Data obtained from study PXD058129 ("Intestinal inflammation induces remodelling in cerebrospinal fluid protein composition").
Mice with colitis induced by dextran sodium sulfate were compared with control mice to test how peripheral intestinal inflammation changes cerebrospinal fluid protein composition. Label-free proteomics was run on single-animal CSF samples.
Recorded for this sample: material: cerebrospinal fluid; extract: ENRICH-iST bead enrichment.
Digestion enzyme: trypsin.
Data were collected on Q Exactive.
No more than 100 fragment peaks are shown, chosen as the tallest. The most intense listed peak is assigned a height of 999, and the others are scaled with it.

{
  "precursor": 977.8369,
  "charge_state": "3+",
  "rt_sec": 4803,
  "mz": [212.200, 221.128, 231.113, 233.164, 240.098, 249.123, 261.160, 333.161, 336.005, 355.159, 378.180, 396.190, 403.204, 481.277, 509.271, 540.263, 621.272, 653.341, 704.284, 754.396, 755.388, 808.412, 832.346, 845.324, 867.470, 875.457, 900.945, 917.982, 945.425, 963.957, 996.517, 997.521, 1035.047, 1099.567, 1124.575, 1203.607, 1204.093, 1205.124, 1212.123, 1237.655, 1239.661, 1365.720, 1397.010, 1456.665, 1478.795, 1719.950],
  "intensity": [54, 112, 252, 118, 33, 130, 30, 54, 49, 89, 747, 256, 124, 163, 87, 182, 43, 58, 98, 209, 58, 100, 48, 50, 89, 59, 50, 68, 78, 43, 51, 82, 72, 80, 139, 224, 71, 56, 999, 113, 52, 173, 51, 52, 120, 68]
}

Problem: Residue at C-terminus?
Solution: Residue: arginine (R).

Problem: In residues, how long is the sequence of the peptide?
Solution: A total of 24 residues.

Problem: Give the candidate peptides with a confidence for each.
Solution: FTFIPEQSFDQLLQLQEITLHNNR (99%)

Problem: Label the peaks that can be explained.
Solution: 221.128 is a2, 231.113 is b2-H2O, 233.164 is int(FI-CO), 249.123 is b2, 261.160 is int(FI), 355.159 is int(PEQ), 378.180 is b3-H2O, 396.190 is b3, 403.204 is y3, 481.277 is a4, 509.271 is b4, 540.263 is y4, 653.341 is y5, 704.284 is int(PEQSFD), 754.396 is y6, 867.470 is y7, 917.982 is y15^2, 996.517 is y8, 1035.047 is y17^2, 1124.575 is y9, 1203.607 is y20-NH3^2, 1212.123 is y20^2, 1237.655 is y10, 1365.720 is y11, 1478.795 is y12, 1719.950 is y14

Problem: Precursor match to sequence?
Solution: Error -1.3 ppm vs. calculated m/z 977.8382.

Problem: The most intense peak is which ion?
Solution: At m/z 1212.123 the ion is y20^2, which denotes the last 20 residues (PEQSFDQLLQLQEITLHNNR), charge 2+.

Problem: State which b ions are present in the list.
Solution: b2, b3 and b4.

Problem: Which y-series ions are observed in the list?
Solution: y3, y4, y5, y6, y7, y8, y9, y10, y11, y12, y14, y15, y17 and y20.